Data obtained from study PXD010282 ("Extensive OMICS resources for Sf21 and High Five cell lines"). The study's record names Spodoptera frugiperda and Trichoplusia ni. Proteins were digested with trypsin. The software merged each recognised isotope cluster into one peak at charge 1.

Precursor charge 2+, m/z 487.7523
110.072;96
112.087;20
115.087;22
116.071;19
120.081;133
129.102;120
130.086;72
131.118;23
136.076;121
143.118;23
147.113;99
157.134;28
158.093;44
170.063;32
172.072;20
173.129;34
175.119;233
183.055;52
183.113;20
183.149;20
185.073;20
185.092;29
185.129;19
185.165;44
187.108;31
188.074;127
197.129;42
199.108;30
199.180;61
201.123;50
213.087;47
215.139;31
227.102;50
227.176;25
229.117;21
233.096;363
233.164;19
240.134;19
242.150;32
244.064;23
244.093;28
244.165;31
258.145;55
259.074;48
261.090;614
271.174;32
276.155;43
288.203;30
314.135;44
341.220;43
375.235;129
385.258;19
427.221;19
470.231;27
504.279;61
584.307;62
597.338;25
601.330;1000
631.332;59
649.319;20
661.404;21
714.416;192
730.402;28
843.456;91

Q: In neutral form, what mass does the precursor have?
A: 973.490 Da [(m/z − 1.00728) × 2].

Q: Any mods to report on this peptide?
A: No modifications to list.

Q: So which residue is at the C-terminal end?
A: Arginine, symbol R.

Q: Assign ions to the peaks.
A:
601.330 y(5)
261.090 b(2)
233.096 a(2)
175.119 y(1)
714.416 y(6)
375.235 y(3)
843.456 y(7)
584.307 y(5)-NH3
504.279 y(4)
227.102 PE internal
201.123 SL internal
158.093 y(1)-NH3
314.135 PES internal
173.129 SL-CO internal
271.174 y(2)-NH3
288.203 y(2)
199.108 PE-CO internal
112.087 immonium R-NH3
183.113 SL-H2O internal
427.221 IPES internal

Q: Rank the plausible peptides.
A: MEIPESLR
Reliability: 99%